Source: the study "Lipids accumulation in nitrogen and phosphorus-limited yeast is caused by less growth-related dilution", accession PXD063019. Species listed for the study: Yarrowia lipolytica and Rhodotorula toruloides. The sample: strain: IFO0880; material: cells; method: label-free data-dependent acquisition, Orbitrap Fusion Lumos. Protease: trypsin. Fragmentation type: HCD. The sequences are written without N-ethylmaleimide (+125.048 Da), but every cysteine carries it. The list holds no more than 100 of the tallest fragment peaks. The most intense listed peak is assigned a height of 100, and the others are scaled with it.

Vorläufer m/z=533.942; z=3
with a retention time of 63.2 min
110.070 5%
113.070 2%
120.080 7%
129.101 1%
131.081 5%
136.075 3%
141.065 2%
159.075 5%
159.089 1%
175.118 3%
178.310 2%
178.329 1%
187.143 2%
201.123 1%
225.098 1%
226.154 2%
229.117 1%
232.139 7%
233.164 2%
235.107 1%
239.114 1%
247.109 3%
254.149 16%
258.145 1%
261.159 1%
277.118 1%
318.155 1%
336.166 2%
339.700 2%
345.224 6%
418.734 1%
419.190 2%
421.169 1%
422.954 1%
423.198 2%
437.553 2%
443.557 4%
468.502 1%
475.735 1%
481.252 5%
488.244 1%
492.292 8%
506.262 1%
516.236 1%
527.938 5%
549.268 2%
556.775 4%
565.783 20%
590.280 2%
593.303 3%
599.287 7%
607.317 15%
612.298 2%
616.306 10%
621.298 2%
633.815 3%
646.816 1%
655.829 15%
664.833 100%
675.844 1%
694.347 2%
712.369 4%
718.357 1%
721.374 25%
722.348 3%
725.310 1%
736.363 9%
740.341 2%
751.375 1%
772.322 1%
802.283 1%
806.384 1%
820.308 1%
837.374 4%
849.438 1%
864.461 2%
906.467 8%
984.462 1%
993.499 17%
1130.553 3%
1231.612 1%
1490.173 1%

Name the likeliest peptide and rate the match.
GTLPTHSGLEDFLGR
Conf.: 0.99
Other possibilities: -

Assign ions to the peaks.
110.07  imm(H)
120.08  imm(F)
131.08  a2
141.07  b2-H2O
159.08  b2
175.12  y1
225.10  int. HS
232.14  y2
233.16  int. FL-CO
239.11  int. TH
254.15  b3-H2O
258.15  int. SGL
261.16  int. FL
318.16  int. PTH-H2O
336.17  int. PTH
345.22  y3
423.20  int. PTHS
443.56  y12^3+
481.25  y13^3+
488.24  b10-H2O^2+
492.29  y4
527.94  precursor-H2O^3+
556.78  y10-H2O^2+
565.78  y10^2+
593.30  int. PTHSGL
607.32  b6
616.31  y11^2+
655.83  y12-H2O^2+
664.83  y12^2+
675.84  b13-H2O^2+
694.35  b7
712.37  y13-H2O^2+
718.36  y6-H2O
721.37  y13^2+
736.36  y6
751.38  b8
849.44  y7
864.46  b9
906.47  y8
993.50  b10
1130.55  y10
1231.61  y11